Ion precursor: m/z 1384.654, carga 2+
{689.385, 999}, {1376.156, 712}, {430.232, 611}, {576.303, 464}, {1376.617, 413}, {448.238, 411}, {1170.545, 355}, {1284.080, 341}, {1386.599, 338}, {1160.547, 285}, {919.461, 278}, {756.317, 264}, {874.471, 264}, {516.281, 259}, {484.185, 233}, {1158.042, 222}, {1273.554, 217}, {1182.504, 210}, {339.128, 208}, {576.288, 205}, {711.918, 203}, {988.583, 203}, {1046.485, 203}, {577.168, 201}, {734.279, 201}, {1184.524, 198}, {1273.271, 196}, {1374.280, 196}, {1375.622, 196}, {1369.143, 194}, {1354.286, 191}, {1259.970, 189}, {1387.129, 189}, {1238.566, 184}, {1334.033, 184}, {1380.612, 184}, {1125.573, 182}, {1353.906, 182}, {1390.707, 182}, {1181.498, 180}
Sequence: no reliable match

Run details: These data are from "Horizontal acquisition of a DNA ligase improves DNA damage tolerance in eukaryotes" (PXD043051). Organism of origin: Adineta vaga. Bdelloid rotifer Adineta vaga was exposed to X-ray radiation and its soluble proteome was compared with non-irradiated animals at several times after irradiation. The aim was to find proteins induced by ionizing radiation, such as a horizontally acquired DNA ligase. Experimental condition: material: whole animal soluble protein extract. The digesting enzyme was trypsin. Measurements were performed with timsTOF Pro as the instrument.